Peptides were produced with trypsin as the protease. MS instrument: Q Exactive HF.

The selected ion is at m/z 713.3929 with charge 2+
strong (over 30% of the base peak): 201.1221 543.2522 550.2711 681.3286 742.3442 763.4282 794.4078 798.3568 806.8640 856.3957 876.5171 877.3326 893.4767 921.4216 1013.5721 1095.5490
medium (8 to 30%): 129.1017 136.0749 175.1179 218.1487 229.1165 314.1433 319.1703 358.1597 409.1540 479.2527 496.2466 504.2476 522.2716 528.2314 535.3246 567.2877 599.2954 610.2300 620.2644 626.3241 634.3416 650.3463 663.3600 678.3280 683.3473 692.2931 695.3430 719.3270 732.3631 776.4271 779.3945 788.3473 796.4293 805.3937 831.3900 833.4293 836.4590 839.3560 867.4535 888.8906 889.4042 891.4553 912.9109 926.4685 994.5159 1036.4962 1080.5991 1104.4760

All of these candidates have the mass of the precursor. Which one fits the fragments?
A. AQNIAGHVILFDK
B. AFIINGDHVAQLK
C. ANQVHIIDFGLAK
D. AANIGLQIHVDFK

Answer C: ANQVHIIDFGLAK. Matched b and y ions stand at 1 for A, 1 for B, 12 for C and 0 for D.

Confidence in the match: high
Annotated peaks:
y9	1013.57
b10	1095.55
y8	876.52
y7	763.43
b5	550.27
y2-17	201.12
b8	891.46
b6	663.36
y6	650.35
b3	314.14
a5	522.27
y5	535.32
y2	218.15
b7	776.43
y1-18	129.10